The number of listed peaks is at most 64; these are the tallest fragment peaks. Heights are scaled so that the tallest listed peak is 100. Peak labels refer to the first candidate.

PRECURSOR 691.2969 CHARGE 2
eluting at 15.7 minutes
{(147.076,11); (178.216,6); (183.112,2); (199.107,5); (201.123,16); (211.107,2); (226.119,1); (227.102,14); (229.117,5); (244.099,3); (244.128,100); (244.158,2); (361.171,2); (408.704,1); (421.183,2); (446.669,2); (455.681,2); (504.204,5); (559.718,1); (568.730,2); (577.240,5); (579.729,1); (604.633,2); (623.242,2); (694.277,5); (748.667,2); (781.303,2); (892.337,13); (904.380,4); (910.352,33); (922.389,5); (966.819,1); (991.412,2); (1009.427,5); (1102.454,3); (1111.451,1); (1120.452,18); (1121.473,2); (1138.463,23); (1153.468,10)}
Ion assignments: 147.076 (y1); 201.123 (a2); 211.107 (b2-H2O); 226.119 (y2-H2O); 227.102 (y2-NH3); 229.117 (b2); 244.128 (y2); 421.183 (int. PGEH); 568.730 (y11-NH3^2); 577.240 (y11^2); 623.242 (int. PGEHSD); 904.380 (b9-H2O); 922.389 (b9); 991.412 (b10-H2O); 1009.427 (b10); 1120.452 (b11-H2O); 1138.463 (b11); 1153.468 (y11)
Sequence: EVPGEHSDASEPQ
Reliability: 0.90
Mass error: -0.1 ppm
Matched intensity: 70%
Backbone bonds with an ion: 5 of 12
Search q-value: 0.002

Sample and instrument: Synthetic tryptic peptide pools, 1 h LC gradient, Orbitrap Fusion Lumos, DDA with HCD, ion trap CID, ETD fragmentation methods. Experimental condition: run type: standard; material: synthetic tryptic peptide pool. How were the ions fragmented? By HCD. Origin: chemical peptide synthesis.